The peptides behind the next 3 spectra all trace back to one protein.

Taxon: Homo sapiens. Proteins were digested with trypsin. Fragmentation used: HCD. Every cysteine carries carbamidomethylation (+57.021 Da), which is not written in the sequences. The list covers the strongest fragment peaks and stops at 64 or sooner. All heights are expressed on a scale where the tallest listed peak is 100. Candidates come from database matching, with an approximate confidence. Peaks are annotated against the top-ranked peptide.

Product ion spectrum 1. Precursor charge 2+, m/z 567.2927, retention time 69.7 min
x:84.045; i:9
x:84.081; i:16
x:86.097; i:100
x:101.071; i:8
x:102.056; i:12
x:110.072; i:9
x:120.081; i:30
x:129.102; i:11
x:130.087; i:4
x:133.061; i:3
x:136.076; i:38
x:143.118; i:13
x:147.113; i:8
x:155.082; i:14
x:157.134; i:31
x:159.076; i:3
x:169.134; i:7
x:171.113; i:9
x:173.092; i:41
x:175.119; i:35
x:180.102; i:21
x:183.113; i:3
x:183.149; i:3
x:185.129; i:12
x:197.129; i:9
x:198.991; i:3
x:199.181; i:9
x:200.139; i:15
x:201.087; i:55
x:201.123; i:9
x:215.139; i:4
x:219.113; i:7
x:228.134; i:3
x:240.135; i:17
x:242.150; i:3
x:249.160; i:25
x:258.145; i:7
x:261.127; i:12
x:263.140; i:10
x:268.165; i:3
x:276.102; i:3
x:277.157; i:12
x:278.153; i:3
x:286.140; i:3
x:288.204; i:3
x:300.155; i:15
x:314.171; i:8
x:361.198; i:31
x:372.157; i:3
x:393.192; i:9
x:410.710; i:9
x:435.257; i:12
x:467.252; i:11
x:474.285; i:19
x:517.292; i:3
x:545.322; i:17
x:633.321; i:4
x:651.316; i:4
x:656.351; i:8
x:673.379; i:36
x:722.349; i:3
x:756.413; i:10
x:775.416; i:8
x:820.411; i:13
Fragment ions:
m/z 84.045: E-H2O immonium
m/z 86.097: L/I immonium
m/z 101.071: Q immonium
m/z 102.056: E immonium
m/z 157.134: int(AL-CO)
m/z 173.092: a2
m/z 175.119: y1
m/z 185.129: int(AL)
m/z 201.087: b2
m/z 261.127: int(LM[+15.9949])
m/z 276.102: int(M[+15.9949]Q)
m/z 314.171: b3
m/z 361.198: y2
m/z 410.710: y6²⁺
m/z 435.257: y7-CH4SO²⁺
m/z 467.252: y7²⁺
m/z 474.285: y3
m/z 545.322: y4
m/z 656.351: y5-NH3
m/z 673.379: y5
m/z 756.413: y6-CH4SO
m/z 820.411: y6
Shortlist:
* AELM[+15.9949]QALWR, very high

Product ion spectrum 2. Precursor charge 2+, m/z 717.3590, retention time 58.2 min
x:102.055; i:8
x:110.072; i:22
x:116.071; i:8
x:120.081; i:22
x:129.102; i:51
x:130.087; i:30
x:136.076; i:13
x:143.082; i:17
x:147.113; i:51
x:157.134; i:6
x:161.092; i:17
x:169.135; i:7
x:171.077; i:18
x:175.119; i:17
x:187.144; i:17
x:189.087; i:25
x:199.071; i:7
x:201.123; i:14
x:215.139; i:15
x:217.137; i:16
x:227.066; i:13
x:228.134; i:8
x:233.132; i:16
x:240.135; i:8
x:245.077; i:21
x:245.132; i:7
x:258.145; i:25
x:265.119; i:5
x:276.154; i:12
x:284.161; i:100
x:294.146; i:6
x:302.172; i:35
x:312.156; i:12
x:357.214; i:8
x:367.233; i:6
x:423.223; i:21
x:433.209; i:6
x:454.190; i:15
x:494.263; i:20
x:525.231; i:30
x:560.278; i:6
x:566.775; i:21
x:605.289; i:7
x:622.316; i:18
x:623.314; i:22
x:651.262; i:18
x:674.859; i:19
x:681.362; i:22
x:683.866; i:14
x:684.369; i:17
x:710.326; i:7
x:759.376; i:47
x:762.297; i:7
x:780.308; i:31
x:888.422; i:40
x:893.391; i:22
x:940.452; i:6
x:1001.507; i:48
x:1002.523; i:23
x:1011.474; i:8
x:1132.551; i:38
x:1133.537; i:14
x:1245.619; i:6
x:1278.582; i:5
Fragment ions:
m/z 102.055: E immonium
m/z 110.072: H immonium
m/z 120.081: F immonium
m/z 129.102: y1-H2O
m/z 130.087: y1-NH3
m/z 147.113: y1
m/z 161.092: a2
m/z 171.077: b2-H2O
m/z 187.144: int(TL-CO)
m/z 189.087: b2
m/z 215.139: int(TL)
m/z 217.137: int(LM-CO)
m/z 245.132: int(LM)
m/z 258.145: y2-H2O
m/z 276.154: y2
m/z 284.161: b3-H2O
m/z 302.172: b3
m/z 423.223: y3
m/z 433.209: b4
m/z 494.263: y4
m/z 566.775: y9²⁺
m/z 605.289: y5-NH3
m/z 622.316: y5
m/z 623.314: y10²⁺
m/z 759.376: y6
m/z 888.422: y7
m/z 940.452: b8
m/z 1001.507: y8
m/z 1011.474: b9
m/z 1132.551: y9
m/z 1245.619: y10
Shortlist:
* STLMLEHQAFEK, very high

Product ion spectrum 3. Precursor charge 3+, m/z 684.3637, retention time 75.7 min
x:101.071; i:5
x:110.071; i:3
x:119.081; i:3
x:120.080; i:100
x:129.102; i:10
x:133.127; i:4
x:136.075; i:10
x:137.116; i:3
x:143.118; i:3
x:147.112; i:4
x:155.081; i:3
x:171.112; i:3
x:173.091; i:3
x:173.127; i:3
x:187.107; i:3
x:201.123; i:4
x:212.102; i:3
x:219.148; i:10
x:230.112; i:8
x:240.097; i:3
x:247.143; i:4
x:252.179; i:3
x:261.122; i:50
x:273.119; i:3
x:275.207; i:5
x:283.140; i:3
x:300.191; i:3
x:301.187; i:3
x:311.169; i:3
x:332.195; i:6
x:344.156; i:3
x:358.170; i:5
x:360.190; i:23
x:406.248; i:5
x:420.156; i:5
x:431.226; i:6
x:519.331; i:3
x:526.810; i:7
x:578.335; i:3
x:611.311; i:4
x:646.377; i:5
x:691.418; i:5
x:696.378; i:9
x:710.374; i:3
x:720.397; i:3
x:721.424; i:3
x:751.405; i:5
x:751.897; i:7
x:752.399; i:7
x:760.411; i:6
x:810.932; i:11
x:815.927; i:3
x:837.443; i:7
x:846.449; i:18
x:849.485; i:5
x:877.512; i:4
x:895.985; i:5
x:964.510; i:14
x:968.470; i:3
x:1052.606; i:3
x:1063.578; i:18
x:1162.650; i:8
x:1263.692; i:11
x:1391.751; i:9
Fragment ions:
m/z 101.071: Q immonium
m/z 120.080: F immonium
m/z 129.102: y1-H2O
m/z 143.118: int(VA-CO)
m/z 147.112: y1
m/z 155.081: int(AT-H2O)
m/z 171.112: int(VA)
m/z 173.091: int(AT)
m/z 173.127: int(TV-CO)
m/z 201.123: int(TV)
m/z 212.102: int(TQ-H2O)
m/z 219.148: int(FV-CO)
m/z 230.112: int(TQ)
m/z 247.143: int(FV)
m/z 261.122: b2
m/z 275.207: y2
m/z 300.191: int(TVV)
m/z 332.195: a3
m/z 358.170: int(ATQG)
m/z 360.190: b3
m/z 406.248: y3
m/z 431.226: b4
m/z 519.331: y4
m/z 696.378: y13²⁺
m/z 721.424: y6
m/z 751.405: y14-H2O²⁺
m/z 751.897: y14-NH3²⁺
m/z 752.399: y14-NH3²⁺ iso1
m/z 760.411: y14²⁺
m/z 810.932: y15²⁺
m/z 837.443: y16-H2O²⁺
m/z 846.449: y16²⁺
m/z 849.485: y7
m/z 895.985: y17²⁺
m/z 964.510: y8
m/z 1063.578: y9
m/z 1162.650: y10
m/z 1263.692: y11
m/z 1391.751: y13
Shortlist:
* [+42.0106]-AFVATQGATVVDQTTLMKK, very high

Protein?
Transformation/transcription domain-associated protein (TRRAP, Q9Y4A5).